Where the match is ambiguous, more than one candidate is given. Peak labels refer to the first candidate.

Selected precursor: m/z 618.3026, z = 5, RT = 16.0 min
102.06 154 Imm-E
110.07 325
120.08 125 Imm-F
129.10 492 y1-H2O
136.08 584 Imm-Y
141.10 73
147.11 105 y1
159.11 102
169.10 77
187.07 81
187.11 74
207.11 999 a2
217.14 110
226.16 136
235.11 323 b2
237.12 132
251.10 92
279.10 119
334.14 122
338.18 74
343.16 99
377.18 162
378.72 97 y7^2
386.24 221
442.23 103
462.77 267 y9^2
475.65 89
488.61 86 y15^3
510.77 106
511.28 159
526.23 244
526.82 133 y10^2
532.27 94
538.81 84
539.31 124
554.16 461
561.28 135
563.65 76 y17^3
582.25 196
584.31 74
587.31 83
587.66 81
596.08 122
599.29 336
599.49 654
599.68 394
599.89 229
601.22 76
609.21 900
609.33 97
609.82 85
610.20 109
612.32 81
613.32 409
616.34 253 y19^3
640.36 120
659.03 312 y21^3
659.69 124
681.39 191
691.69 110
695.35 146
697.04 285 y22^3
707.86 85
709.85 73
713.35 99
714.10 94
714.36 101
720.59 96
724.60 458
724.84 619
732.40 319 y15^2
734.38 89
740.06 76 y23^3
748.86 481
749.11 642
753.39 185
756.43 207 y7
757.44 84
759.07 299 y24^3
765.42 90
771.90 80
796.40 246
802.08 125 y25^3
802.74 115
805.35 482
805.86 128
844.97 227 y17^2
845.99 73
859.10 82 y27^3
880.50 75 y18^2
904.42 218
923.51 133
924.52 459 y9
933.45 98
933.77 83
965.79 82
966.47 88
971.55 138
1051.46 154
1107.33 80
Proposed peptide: SFYDGNEGENGASAPKPAGADKPAPGLRGEK
Probability: 99%
PTMs: none
Molecular formula: C132H203N39O47
Explained intensity: 31%
Bond coverage: 15 of 30
Protein match: Uncharacterized protein (Amuc_1985, B2UNT0)
Species: Akkermansia muciniphila
Residues whose order the peaks leave open: S1-F2, Y3-D4, G5-N6, G11-A12, P15-K16, P17-D21, P23-A24, P25-E30
Apparently also in the isolation window: SVM[Oxidation]VDEGPTMR, charge 2, m/z 619.28; its peaks: b2 187.11, b3 334.14, y5 561.28, y7 805.35, y8 904.42, y9 1051.46

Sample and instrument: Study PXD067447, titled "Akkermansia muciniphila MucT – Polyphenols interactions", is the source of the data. Sampled organism(s): Akkermansia muciniphila ATCC BAA-835. Proteins were proteolysed with trypsin. How were the spectra acquired? On Orbitrap Exploris 480, using HCD.